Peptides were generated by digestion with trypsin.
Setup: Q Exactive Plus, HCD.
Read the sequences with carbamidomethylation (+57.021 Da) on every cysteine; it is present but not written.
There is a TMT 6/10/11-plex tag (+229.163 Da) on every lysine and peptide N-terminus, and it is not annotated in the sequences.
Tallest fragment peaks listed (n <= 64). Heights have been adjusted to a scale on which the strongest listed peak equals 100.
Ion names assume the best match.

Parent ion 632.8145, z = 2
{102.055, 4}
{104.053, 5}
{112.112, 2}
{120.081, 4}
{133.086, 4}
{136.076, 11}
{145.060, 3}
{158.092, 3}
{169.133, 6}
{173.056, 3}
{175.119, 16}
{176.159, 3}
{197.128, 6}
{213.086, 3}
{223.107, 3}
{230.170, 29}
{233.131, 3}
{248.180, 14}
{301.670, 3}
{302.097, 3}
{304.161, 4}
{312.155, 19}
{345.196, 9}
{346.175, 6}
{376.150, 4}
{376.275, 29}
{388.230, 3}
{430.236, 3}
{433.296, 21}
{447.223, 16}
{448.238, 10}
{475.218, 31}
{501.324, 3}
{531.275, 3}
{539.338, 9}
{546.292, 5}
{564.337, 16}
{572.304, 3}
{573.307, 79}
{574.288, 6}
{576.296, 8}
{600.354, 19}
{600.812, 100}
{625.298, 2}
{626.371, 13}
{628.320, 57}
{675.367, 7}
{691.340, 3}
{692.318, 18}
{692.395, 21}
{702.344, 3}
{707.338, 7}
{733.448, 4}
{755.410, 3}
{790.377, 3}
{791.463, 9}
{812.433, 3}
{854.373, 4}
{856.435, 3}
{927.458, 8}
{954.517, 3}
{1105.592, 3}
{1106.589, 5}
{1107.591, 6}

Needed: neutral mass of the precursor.
1263.614 Da. Working: subtract the proton mass 1.00728 from the m/z, then multiply by 2.

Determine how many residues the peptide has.
Its length is 8 residues.

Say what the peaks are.
mz,ion
175.119,y1
692.318,y5
345.196,b1
573.307,b3
856.435,b5
158.092,y1-NH3
628.320,y5-CH4SO
600.812,precursor-CH4SO²⁺
104.053,immonium M
230.170,whole tag

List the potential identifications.
DLDPWSM[Oxidation]R
ID confidence: 95%

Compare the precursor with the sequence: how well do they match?
We calculate m/z 632.8133, so the error is +1.9 ppm.